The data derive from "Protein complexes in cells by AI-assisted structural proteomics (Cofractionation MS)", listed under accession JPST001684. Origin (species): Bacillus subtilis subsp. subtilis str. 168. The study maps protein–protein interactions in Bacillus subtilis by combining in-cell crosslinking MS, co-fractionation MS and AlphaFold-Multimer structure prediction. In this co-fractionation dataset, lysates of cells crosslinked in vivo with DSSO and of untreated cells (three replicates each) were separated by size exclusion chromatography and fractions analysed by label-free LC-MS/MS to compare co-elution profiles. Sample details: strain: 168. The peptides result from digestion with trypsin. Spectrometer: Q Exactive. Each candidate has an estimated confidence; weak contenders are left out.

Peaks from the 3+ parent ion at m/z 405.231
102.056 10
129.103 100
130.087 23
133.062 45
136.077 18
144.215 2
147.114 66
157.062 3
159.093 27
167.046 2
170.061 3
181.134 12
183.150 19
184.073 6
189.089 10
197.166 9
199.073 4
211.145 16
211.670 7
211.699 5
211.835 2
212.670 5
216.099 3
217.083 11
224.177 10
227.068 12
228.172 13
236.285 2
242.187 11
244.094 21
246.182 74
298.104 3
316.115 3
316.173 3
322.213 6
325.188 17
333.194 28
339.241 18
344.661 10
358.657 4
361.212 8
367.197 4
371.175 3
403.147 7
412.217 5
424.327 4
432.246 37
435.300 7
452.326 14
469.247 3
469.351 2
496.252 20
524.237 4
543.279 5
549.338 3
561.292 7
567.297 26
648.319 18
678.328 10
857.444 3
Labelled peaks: {"imm E": 102.056, "y(1)-18": 129.103, "y(1)-17": 130.087, "y(1)": 147.114, "b(2)-18": 224.177, "y(2)-18": 228.172, "b(2)": 242.187, "y(2)": 246.182, "int(EAD-18)": 298.104, "int(EAD)": 316.115, "b(3)-17": 322.213, "int(PLN)": 325.188, "b(3)": 339.241, "y(3)": 361.212, "int(SEAD)": 403.147, "a(4)": 424.327, "y(4)": 432.246, "b(4)-17": 435.300, "b(4)": 452.326, "y(5)-18": 543.279, "b(5)-17": 549.338, "y(5)": 561.292, "y(6)": 648.319, "y(8)-18": 857.444}
Candidate: KLPLNSEADVK [99%]
Molecular formula: C53H92N14O18; Theoretical neutral mass: 1212.6714 Da; Matched intensity: 56%; Bond coverage: 9 of 10; From protein: DNA topoisomerase 1 (topA, P39814); Position in protein: 215-225; Organism: Bacillus subtilis